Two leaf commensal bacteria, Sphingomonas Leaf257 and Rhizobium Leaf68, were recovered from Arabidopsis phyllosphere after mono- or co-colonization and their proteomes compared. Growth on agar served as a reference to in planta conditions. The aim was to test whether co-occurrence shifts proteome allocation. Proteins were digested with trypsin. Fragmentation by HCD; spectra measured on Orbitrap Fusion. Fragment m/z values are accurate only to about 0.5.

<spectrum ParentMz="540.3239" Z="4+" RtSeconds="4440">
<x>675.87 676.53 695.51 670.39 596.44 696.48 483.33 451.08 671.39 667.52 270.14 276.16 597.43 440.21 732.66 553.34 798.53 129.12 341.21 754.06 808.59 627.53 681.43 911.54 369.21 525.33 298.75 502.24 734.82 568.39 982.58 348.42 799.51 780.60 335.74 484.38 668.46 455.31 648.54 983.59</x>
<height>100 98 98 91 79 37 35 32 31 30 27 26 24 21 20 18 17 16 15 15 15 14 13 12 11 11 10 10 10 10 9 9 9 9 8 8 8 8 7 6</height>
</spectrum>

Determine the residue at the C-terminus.
Arginine, i.e. R.

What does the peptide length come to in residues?
The peptide is 21 residues long.

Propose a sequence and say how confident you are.
RGVAVLVIPGDVALKPAPETR
P(correct): 99%

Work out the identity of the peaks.
  675.87 y13++
  695.51 b7
  670.39 y6
  596.44 b6
  696.48 b7 M+1
  483.33 b5
  451.08 y13+++
  671.39 y6 M+1
  276.16 y2
  597.43 b6 M+1
  732.66 y14++
  553.34 b17+++ or y16-H2O+++
  798.53 y7
  129.12 a1
  808.59 b8
  627.53 y12++
  911.54 y8
  298.75 b6++
  502.24 y4
  568.39 a6
  982.58 y9
  348.42 b7++
  799.51 y7 M+1
  780.60 a8
  335.74 y6++
  455.31 a5

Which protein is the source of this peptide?
Pyruvate dehydrogenase [ubiquinone] (poxB, A0ABU5LSY9, Sphingomonas sanguinis), residues 152 to 172.